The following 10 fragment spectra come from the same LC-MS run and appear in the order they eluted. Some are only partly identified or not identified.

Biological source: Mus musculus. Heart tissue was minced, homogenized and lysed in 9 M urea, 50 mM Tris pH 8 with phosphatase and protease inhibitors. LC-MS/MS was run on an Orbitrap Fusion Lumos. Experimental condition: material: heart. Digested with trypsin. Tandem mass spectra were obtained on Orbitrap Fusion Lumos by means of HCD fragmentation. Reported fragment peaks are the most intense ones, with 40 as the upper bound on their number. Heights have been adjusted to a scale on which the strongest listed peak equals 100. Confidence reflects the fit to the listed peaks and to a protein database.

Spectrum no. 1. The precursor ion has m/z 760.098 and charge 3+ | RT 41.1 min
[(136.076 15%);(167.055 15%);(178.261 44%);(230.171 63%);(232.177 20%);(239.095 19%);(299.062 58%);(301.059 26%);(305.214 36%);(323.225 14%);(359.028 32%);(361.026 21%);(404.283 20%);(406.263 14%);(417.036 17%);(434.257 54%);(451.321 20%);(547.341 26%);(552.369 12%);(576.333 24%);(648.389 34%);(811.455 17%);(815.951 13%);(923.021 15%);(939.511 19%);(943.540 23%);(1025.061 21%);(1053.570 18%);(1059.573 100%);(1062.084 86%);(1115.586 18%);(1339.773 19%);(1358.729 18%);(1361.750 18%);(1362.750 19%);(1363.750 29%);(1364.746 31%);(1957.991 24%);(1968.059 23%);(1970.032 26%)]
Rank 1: [+304.2071]-ELTYQTEED[-18.0106]K[+304.2071]K[+304.2071] (0.30) or [+304.2071]-ELTYQT[-18.0106]EEDK[+304.2071]K[+304.2071] (0.25) or [+304.2071]-ELTYQTE[-18.0106]EDK[+304.2071]K[+304.2071] (0.15) or [+304.2071]-ELTYQTEE[-18.0106]DK[+304.2071]K[+304.2071] (0.15)
Same sequence; the site is what is uncertain.
Interpreted peaks for the leading candidate:
[(136.076 15%) [immonium Y];(167.055 15%) [none];(178.261 44%) [none];(230.171 63%) [none];(232.177 20%) [none];(239.095 19%) [none];(299.062 58%) [none];(301.059 26%) [none];(305.214 36%) [tag ion];(323.225 14%) [none];(359.028 32%) [none];(361.026 21%) [none];(404.283 20%) [none];(406.263 14%) [a1+];(417.036 17%) [none];(434.257 54%) [b1+];(451.321 20%) [y1+];(547.341 26%) [b2+];(552.369 12%) [none];(576.333 24%) [none];(648.389 34%) [b3+];(811.455 17%) [b4+];(815.951 13%) [y8++];(923.021 15%) [y10++];(939.511 19%) [b5+];(943.540 23%) [none];(1025.061 21%) [none];(1053.570 18%) [none];(1059.573 100%) [none];(1062.084 86%) [none];(1115.586 18%) [none];(1339.773 19%) [y6+];(1358.729 18%) [none];(1361.750 18%) [none];(1362.750 19%) [none];(1363.750 29%) [none];(1364.746 31%) [none];(1957.991 24%) [none];(1968.059 23%) [none];(1970.032 26%) [none]]

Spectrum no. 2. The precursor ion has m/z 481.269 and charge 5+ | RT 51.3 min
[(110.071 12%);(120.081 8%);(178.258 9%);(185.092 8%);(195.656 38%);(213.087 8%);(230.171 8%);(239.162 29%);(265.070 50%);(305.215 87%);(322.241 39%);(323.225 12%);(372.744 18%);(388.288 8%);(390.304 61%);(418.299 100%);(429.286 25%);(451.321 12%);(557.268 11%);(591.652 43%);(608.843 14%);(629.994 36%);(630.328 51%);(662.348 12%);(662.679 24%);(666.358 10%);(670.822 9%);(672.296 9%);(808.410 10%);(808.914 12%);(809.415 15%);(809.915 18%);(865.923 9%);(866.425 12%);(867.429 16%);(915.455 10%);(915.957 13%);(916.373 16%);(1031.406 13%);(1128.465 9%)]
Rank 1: [+304.2071]-IPDGERVDFD[-18.0106]DIHRK[+304.2071] (0.45) or [+304.2071]-IPDGERVDFDD[-18.0106]IHRK[+304.2071] (0.45) or another sequence or form (0.10)
Same sequence; the site is what is uncertain.
Interpreted peaks for the leading candidate:
[(110.071 12%) [immonium H];(120.081 8%) [immonium F];(178.258 9%) [none];(185.092 8%) [none];(195.656 38%) [none];(213.087 8%) [none];(230.171 8%) [none];(239.162 29%) [none];(265.070 50%) [none];(305.215 87%) [tag ion];(322.241 39%) [none];(323.225 12%) [none];(372.744 18%) [y3++];(388.288 8%) [none];(390.304 61%) [a1+];(418.299 100%) [b1+];(429.286 25%) [y4++];(451.321 12%) [y1+];(557.268 11%) [none];(591.652 43%) [y12+++];(608.843 14%) [y7++];(629.994 36%) [y13+++];(630.328 51%) [y13+++ isotope];(662.348 12%) [y14+++];(662.679 24%) [y14+++ isotope];(666.358 10%) [y8++];(670.822 9%) [none];(672.296 9%) [none];(808.410 10%) [none];(808.914 12%) [none];(809.415 15%) [none];(809.915 18%) [none];(865.923 9%) [none];(866.425 12%) [none];(867.429 16%) [none];(915.455 10%) [none];(915.957 13%) [none];(916.373 16%) [none];(1031.406 13%) [none];(1128.465 9%) [none]]

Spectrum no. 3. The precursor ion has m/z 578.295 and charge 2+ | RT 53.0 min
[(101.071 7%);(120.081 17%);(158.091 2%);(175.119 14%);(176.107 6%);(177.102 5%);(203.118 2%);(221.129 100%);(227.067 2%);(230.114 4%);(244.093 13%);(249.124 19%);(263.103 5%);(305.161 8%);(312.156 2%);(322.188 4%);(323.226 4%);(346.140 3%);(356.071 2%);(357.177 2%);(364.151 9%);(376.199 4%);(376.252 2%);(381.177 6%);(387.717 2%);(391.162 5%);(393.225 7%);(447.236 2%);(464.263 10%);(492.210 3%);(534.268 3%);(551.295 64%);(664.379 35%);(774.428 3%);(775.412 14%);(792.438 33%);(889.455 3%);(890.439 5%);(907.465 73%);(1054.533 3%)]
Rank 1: TFDQISAAFR (0.99)
Elemental formula: C52H78N14O16 | Cleavages seen: 9 of 9 | Residues whose order the peaks leave open: none
Interpreted peaks:
[(101.071 7%) [immonium Q];(120.081 17%) [immonium F];(158.091 2%) [y1-NH3+];(175.119 14%) [y1+];(176.107 6%) [none];(177.102 5%) [none];(203.118 2%) [none];(221.129 100%) [a2+];(227.067 2%) [none];(230.114 4%) [int SAA];(244.093 13%) [int DQ];(249.124 19%) [b2+];(263.103 5%) [int FD];(305.161 8%) [y2-NH3+];(312.156 2%) [none];(322.188 4%) [y2+];(323.226 4%) [none];(346.140 3%) [b3-H2O+];(356.071 2%) [none];(357.177 2%) [int DQI];(364.151 9%) [b3+];(376.199 4%) [y3-NH3+];(376.252 2%) [none];(381.177 6%) [none];(387.717 2%) [y7-H2O++];(391.162 5%) [int FDQ];(393.225 7%) [y3+];(447.236 2%) [y4-NH3+];(464.263 10%) [y4+];(492.210 3%) [b4+];(534.268 3%) [y5-NH3+];(551.295 64%) [y5+];(664.379 35%) [y6+];(774.428 3%) [y7-H2O+];(775.412 14%) [y7-NH3+];(792.438 33%) [y7+];(889.455 3%) [y8-H2O+];(890.439 5%) [y8-NH3+];(907.465 73%) [y8+];(1054.533 3%) [y9+]]

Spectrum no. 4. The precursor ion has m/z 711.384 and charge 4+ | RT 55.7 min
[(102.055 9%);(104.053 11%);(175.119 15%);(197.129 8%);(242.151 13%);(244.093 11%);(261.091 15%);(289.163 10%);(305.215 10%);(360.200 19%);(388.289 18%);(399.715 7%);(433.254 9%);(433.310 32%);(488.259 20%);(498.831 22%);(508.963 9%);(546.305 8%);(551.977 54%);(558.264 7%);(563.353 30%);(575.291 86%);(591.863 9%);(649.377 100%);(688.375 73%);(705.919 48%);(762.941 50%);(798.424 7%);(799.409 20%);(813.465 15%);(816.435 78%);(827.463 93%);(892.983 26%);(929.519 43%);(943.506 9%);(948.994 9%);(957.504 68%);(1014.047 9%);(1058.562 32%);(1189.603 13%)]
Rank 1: [+304.2071]-KK[+304.2071]MEGDLNEMEIQLSQANR (0.65) or K[+304.2071]K[+304.2071]MEGDLNEMEIQLSQANR (0.30)
Same sequence; the site is what is uncertain.
Interpreted peaks for the leading candidate:
[(102.055 9%) [immonium E];(104.053 11%) [immonium M];(175.119 15%) [y1+];(197.129 8%) [none];(242.151 13%) [int IQ];(244.093 11%) [int NE];(261.091 15%) [int ME];(289.163 10%) [y2+];(305.215 10%) [tag ion];(360.200 19%) [y3+];(388.289 18%) [none];(399.715 7%) [y7-H2O++];(433.254 9%) [b6+++];(433.310 32%) [b1+];(488.259 20%) [y4+];(498.831 22%) [b3++];(508.963 9%) [b8+++];(546.305 8%) [none];(551.977 54%) [b9+++];(558.264 7%) [y5-NH3+];(563.353 30%) [b4++];(575.291 86%) [y5+];(591.863 9%) [b5++];(649.377 100%) [b6++];(688.375 73%) [y6+];(705.919 48%) [b7++];(762.941 50%) [b8++];(798.424 7%) [y7-H2O+];(799.409 20%) [y7-NH3+];(813.465 15%) [none];(816.435 78%) [y7+];(827.463 93%) [b9++];(892.983 26%) [b10++];(929.519 43%) [y8+];(943.506 9%) [none];(948.994 9%) [b11-NH3++];(957.504 68%) [b11++];(1014.047 9%) [b12++];(1058.562 32%) [y9+];(1189.603 13%) [y10+]]

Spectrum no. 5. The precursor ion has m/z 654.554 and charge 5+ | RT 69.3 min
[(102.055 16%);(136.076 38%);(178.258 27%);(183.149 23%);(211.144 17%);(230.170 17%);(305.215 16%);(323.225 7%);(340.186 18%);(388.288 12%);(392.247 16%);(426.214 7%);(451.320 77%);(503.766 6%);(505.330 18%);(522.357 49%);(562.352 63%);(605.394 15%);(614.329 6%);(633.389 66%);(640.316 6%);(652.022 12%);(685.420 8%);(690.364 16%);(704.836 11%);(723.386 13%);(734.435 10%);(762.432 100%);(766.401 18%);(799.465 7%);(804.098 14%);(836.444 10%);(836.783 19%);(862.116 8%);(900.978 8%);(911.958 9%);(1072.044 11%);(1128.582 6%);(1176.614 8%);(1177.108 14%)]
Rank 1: [+304.2071]-SLGAEPLEVDLK[+304.2071]ESGEGQGGYAK[+304.2071] + a sodium ion in place of a proton (+21.982 Da) (site open) (0.90)
Interpreted peaks:
[(102.055 16%) [immonium E];(136.076 38%) [immonium Y];(178.258 27%) [none];(183.149 23%) [int PL-CO];(211.144 17%) [int PL];(230.170 17%) [none];(305.215 16%) [tag ion];(323.225 7%) [none];(340.186 18%) [int EPL];(388.288 12%) [none];(392.247 16%) [b1+];(426.214 7%) [none];(451.320 77%) [y1+];(503.766 6%) [none];(505.330 18%) [b2+];(522.357 49%) [y2+];(562.352 63%) [b3+];(605.394 15%) [a4+];(614.329 6%) [y12+++];(633.389 66%) [b4+];(640.316 6%) [y10++];(652.022 12%) [y13+++];(685.420 8%) [y3+];(690.364 16%) [y14+++];(704.836 11%) [y11++];(723.386 13%) [y15+++];(734.435 10%) [a5+];(762.432 100%) [b5+];(766.401 18%) [y16+++];(799.465 7%) [y5+];(804.098 14%) [y17+++];(836.444 10%) [y18+++];(836.783 19%) [y18+++ isotope];(862.116 8%) [none];(900.978 8%) [none];(911.958 9%) [none];(1072.044 11%) [none];(1128.582 6%) [none];(1176.614 8%) [none];(1177.108 14%) [none]]

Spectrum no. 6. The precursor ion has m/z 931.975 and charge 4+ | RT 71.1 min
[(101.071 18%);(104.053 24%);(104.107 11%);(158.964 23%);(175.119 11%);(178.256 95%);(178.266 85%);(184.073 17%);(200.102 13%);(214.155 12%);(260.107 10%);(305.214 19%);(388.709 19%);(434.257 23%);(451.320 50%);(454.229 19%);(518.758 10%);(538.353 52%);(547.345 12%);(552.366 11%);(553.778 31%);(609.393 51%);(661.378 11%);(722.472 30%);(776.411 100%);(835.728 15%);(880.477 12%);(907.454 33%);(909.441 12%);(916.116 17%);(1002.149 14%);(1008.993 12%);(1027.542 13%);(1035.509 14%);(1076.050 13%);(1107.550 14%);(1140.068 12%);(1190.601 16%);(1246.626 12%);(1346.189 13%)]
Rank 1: [+304.2071]-ELNDMQAQLVEEC[+57.0215]THRN[+0.9840]ELQMQLASK[+304.2071] (0.45) or [+304.2071]-ELNDMQAQLVEEC[+57.0215]THRNELQMQLASK[+304.2071] selected as M+1 (0.20) or [+304.2071]-ELNDMQAQLVEEC[+57.0215]THRNELQ[+0.9840]MQLASK[+304.2071] (0.10) or [+304.2071]-ELNDMQAQLVEEC[+57.0215]THRNELQMQ[+0.9840]LASK[+304.2071] (0.10)
The extra dalton could be deamidation or an isotope peak.
Interpreted peaks for the leading candidate:
[(101.071 18%) [immonium Q];(104.053 24%) [immonium M];(104.107 11%) [none];(158.964 23%) [none];(175.119 11%) [none];(178.256 95%) [none];(178.266 85%) [none];(184.073 17%) [none];(200.102 13%) [int QA];(214.155 12%) [none];(260.107 10%) [int MQ];(305.214 19%) [tag ion];(388.709 19%) [none];(434.257 23%) [b1+];(451.320 50%) [y1+];(454.229 19%) [none];(518.758 10%) [none];(538.353 52%) [y2+];(547.345 12%) [b2+];(552.366 11%) [none];(553.778 31%) [none];(609.393 51%) [y3+];(661.378 11%) [b3+];(722.472 30%) [y4+];(776.411 100%) [b4+];(835.728 15%) [none];(880.477 12%) [y12++];(907.454 33%) [b5+];(909.441 12%) [none];(916.116 17%) [none];(1002.149 14%) [none];(1008.993 12%) [none];(1027.542 13%) [none];(1035.509 14%) [b6+];(1076.050 13%) [none];(1107.550 14%) [none];(1140.068 12%) [y16++];(1190.601 16%) [none];(1246.626 12%) [none];(1346.189 13%) [none]]

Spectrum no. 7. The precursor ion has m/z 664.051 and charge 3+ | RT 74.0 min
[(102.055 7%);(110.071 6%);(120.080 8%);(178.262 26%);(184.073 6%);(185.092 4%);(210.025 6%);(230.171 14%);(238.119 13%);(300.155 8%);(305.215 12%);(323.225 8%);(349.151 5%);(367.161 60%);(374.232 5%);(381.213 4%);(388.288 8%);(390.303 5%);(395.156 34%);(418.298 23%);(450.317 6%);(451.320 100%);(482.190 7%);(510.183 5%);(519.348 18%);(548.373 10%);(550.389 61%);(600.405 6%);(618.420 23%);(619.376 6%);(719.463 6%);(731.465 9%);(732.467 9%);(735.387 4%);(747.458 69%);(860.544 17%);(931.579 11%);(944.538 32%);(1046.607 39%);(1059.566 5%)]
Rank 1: [+304.2071]-LTVELADPDAE[-18.0106]VK[+304.2071] (0.70) or [+304.2071]-LTVELADPD[-18.0106]AEVK[+304.2071] (0.20)
Same sequence; the site is what is uncertain.
Interpreted peaks for the leading candidate:
[(102.055 7%) [immonium E];(110.071 6%) [none];(120.080 8%) [none];(178.262 26%) [none];(184.073 6%) [none];(185.092 4%) [none];(210.025 6%) [none];(230.171 14%) [none];(238.119 13%) [none];(300.155 8%) [int LAD];(305.215 12%) [tag ion];(323.225 8%) [none];(349.151 5%) [none];(367.161 60%) [none];(374.232 5%) [none];(381.213 4%) [none];(388.288 8%) [none];(390.303 5%) [a1+];(395.156 34%) [int PDAE[-18.0106]];(418.298 23%) [b1+];(450.317 6%) [none];(451.320 100%) [y1+];(482.190 7%) [none];(510.183 5%) [none];(519.348 18%) [b2+];(548.373 10%) [none];(550.389 61%) [y2+];(600.405 6%) [b3-H2O+];(618.420 23%) [b3+];(619.376 6%) [none];(719.463 6%) [a4+];(731.465 9%) [none];(732.467 9%) [none];(735.387 4%) [none];(747.458 69%) [b4+];(860.544 17%) [b5+];(931.579 11%) [b6+];(944.538 32%) [y6+];(1046.607 39%) [b7+];(1059.566 5%) [y7+]]

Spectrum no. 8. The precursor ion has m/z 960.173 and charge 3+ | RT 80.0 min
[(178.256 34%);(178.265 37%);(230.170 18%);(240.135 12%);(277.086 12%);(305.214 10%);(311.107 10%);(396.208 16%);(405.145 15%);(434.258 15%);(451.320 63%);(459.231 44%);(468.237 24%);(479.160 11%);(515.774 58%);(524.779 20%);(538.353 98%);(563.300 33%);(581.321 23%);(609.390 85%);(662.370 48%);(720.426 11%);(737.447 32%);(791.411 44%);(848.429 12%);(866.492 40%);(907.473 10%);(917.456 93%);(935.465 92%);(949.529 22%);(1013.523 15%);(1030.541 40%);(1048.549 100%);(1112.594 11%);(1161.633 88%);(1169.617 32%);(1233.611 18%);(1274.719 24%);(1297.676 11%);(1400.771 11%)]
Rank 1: [+304.2071]-EEVEGSLLLGSVQGYM[+15.9949]EQASK[+304.2071] (0.99)
Elemental formula: C112[13C]14H206N26[15N]4O43S | Cleavages seen: 16 of 20 | Residues whose order the peaks leave open: G10-Q13, G14-Y15
Interpreted peaks:
[(178.256 34%) [none];(178.265 37%) [none];(230.170 18%) [none];(240.135 12%) [none];(277.086 12%) [int M[+15.9949]E];(305.214 10%) [tag ion];(311.107 10%) [int YM[+15.9949]];(396.208 16%) [none];(405.145 15%) [int M[+15.9949]EQ];(434.258 15%) [b1+];(451.320 63%) [y1+];(459.231 44%) [none];(468.237 24%) [none];(479.160 11%) [none];(515.774 58%) [none];(524.779 20%) [none];(538.353 98%) [y2+];(563.300 33%) [b2+];(581.321 23%) [none];(609.390 85%) [y3+];(662.370 48%) [b3+];(720.426 11%) [y4-NH3+];(737.447 32%) [y4+];(791.411 44%) [b4+];(848.429 12%) [b5+];(866.492 40%) [y5+];(907.473 10%) [y14-NH3++];(917.456 93%) [b6-H2O+];(935.465 92%) [b6+];(949.529 22%) [y6-CH4SO+];(1013.523 15%) [y6+];(1030.541 40%) [b7-H2O+];(1048.549 100%) [b7+];(1112.594 11%) [y7-CH4SO+];(1161.633 88%) [b8+];(1169.617 32%) [y8-CH4SO+];(1233.611 18%) [y8+];(1274.719 24%) [b9+];(1297.676 11%) [y9-CH4SO+];(1400.771 11%) [b11-H2O+]]

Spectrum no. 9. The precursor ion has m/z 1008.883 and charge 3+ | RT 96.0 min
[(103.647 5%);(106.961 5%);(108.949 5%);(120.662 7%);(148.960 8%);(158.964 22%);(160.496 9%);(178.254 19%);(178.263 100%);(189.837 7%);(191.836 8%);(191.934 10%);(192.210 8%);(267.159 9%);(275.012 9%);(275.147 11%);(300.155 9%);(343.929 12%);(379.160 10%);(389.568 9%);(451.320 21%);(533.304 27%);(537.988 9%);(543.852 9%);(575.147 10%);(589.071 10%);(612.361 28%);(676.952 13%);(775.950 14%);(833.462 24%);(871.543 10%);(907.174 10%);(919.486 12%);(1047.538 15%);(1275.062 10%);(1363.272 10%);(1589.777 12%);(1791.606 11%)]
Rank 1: [+304.2071]-K[+304.2071]VEEEVIN[+0.9840]DQALQALSDSLGTR (0.90)
Elemental formula: C117[13C]14H220N30[15N]4O46 | Cleavages seen: 7 of 21 | Residues whose order the peaks leave open: K1-E5, V6-I7, Q10-L12, A14-D17, S18-R22
Interpreted peaks:
[(103.647 5%) [none];(106.961 5%) [none];(108.949 5%) [none];(120.662 7%) [none];(148.960 8%) [none];(158.964 22%) [none];(160.496 9%) [none];(178.254 19%) [none];(178.263 100%) [none];(189.837 7%) [none];(191.836 8%) [none];(191.934 10%) [none];(192.210 8%) [none];(267.159 9%) [y5++];(275.012 9%) [none];(275.147 11%) [none];(300.155 9%) [none];(343.929 12%) [none];(379.160 10%) [none];(389.568 9%) [none];(451.320 21%) [none];(533.304 27%) [y5+];(537.988 9%) [none];(543.852 9%) [none];(575.147 10%) [none];(589.071 10%) [none];(612.361 28%) [b5++];(676.952 13%) [none];(775.950 14%) [b8++];(833.462 24%) [b9++];(871.543 10%) [none];(907.174 10%) [none];(919.486 12%) [y9+];(1047.538 15%) [y10+];(1275.062 10%) [none];(1363.272 10%) [none];(1589.777 12%) [y15+];(1791.606 11%) [none]]

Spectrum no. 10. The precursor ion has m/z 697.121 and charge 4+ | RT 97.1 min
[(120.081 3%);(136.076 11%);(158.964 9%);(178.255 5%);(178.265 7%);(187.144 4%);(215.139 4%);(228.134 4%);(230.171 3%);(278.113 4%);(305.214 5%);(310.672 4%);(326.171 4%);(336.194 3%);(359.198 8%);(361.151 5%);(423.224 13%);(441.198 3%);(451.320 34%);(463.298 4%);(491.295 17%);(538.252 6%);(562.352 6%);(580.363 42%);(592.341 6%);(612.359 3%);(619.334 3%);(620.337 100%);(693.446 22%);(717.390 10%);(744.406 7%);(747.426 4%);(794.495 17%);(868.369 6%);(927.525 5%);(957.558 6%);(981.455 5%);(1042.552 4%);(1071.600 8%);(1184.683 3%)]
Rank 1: [+304.2071]-WEPPLDDGGSEIINYTLEK[+304.2071] selected as M+1 (0.99)
Elemental formula: C114[13C]14H196N24[15N]4O40 | Cleavages seen: 12 of 18 | Residues whose order the peaks leave open: P4-L5, D7-I12
Interpreted peaks:
[(120.081 3%) [none];(136.076 11%) [immonium Y];(158.964 9%) [none];(178.255 5%) [none];(178.265 7%) [none];(187.144 4%) [int TL-CO];(215.139 4%) [int TL];(228.134 4%) [int IN];(230.171 3%) [none];(278.113 4%) [int NY];(305.214 5%) [tag ion];(310.672 4%) [none];(326.171 4%) [int PLD];(336.194 3%) [none];(359.198 8%) [none];(361.151 5%) [none];(423.224 13%) [int PPLD];(441.198 3%) [int PLDD];(451.320 34%) [y1+];(463.298 4%) [a1+];(491.295 17%) [b1+];(538.252 6%) [int PPLDD];(562.352 6%) [y2-H2O+];(580.363 42%) [y2+];(592.341 6%) [a2+];(612.359 3%) [none];(619.334 3%) [none];(620.337 100%) [b2+];(693.446 22%) [y3+];(717.390 10%) [b3+];(744.406 7%) [none];(747.426 4%) [none];(794.495 17%) [y4+];(868.369 6%) [none];(927.525 5%) [b5+];(957.558 6%) [y5+];(981.455 5%) [none];(1042.552 4%) [b6+];(1071.600 8%) [y6+];(1184.683 3%) [y7+]]